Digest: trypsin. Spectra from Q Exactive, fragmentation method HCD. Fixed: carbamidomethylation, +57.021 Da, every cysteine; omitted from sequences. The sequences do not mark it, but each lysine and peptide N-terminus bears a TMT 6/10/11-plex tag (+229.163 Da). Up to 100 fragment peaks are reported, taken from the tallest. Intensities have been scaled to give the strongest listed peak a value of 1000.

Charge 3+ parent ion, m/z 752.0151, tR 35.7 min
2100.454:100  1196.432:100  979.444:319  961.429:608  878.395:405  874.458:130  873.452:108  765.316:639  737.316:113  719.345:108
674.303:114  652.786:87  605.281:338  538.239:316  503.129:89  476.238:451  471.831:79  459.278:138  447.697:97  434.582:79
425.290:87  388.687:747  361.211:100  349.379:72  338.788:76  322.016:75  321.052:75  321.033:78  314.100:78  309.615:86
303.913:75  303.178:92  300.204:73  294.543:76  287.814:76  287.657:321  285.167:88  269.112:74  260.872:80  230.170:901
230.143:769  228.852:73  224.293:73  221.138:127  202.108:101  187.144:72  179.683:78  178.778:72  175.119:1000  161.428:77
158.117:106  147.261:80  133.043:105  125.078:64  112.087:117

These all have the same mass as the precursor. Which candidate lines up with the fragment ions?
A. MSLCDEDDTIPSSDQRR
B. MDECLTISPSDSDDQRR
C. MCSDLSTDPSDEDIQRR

MDECLTISPSDSDDQRR, option B. The b and y ion matches total 5 for A, 12 for B and 4 for C.

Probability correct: 0.99
Fragment annotation: 112.087 = immonium R-NH3 | 133.043 = immonium C(cam) | 175.119 = y(1)+ | 230.143 = y(3)++ | 230.170 = whole tag | 285.167 = internal QR | 287.657 = y(4)++ | 361.211 = b(1)+ | 388.687 = y(6)++ | 459.278 = y(3)+ | 476.238 = b(2)+ | 538.239 = y(9)++ | 605.281 = b(3)+ | 737.316 = a(4)+ | 765.316 = b(4)+ | 878.395 = b(5)+ | 961.429 = b(6)-H2O+ | 979.444 = b(6)+